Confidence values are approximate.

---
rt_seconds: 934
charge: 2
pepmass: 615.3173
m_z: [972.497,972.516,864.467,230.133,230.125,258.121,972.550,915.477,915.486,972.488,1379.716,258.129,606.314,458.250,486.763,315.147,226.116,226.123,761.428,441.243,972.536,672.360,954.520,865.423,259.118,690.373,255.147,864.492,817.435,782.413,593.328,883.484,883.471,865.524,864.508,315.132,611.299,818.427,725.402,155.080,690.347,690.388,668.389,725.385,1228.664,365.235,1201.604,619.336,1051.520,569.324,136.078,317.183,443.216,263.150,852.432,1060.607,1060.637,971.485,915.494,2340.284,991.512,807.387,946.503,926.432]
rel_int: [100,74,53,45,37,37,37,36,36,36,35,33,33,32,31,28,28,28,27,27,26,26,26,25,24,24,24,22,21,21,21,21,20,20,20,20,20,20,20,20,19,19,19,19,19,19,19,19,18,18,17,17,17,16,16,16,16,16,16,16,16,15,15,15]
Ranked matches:
#1 AWGPGAAKSGVGTA (prob. 99%)
Formula: C54H84N16O17 | Monoisotopic mass: 1228.6200 Da | Precursor mass error: +0.0 ppm | Explained intensity: 33% | Bonds covered: 7 of 13 | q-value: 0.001 | Species: Homo sapiens | Order taken from the database: A1-W2, K8-G10, V11-A14
Explained peaks:
619.336: y7
690.373: y8
761.428: y9
818.427: y10
915.486: y11
458.250: y11^2
972.516: y12
486.763: y12^2
258.121: b2
315.147: b3
611.299: b7
883.471: b10
672.360: y8-H2O
954.520: y12-H2O
865.423: b10-H2O
230.125: a2
606.314: precursor-H2O^2
226.123: internal-PGA

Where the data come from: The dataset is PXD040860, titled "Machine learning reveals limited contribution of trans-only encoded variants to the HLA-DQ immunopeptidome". The sample analysed here came from Homo sapiens. The sample: run type: fraction series; strain: IHW09043; material: HLA-homozygous B lymphoblastoid cells; medium: RPMI with 15% fetal bovine serum and sodium pyruvate; extract: HLA-DQ-bound peptides (SPVL3 antibody affinity eluate); fraction: RP-HPLC fraction 17. Protease: none. For these measurements the instrument was TripleTOF 5600.